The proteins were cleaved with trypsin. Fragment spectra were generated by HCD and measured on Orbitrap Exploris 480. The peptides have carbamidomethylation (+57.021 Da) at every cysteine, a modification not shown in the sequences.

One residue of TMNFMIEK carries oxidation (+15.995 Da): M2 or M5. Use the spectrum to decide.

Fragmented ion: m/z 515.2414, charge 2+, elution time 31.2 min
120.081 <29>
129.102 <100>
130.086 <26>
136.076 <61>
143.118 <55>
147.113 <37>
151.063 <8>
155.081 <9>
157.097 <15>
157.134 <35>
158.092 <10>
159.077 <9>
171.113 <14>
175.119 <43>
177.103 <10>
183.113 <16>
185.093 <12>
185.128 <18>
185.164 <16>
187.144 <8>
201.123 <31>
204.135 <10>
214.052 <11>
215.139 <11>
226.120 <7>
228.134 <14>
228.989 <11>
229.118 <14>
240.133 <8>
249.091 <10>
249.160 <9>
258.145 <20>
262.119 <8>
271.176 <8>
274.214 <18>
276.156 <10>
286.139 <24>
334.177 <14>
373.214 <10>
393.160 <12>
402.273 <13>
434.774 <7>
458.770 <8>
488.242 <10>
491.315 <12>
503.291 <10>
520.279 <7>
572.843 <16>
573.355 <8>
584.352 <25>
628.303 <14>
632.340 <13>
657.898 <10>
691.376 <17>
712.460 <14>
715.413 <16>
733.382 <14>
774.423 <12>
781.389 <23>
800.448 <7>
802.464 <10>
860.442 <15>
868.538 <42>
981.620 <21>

The modification is assigned to M2: TM[Oxidation]NFMIEK. It is M2, and not M5, that fits b2 at 249.091, y5++ at 334.177 and y6 at 781.389.

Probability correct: 99%
Annotated peaks: 120.081 imm F; 129.102 y1-H2O; 130.086 y1-NH3; 147.113 y1; 185.093 b2-CH4SO; 249.091 b2; 258.145 y2-H2O; 276.156 y2; 334.177 y5++; 520.279 y4; 781.389 y6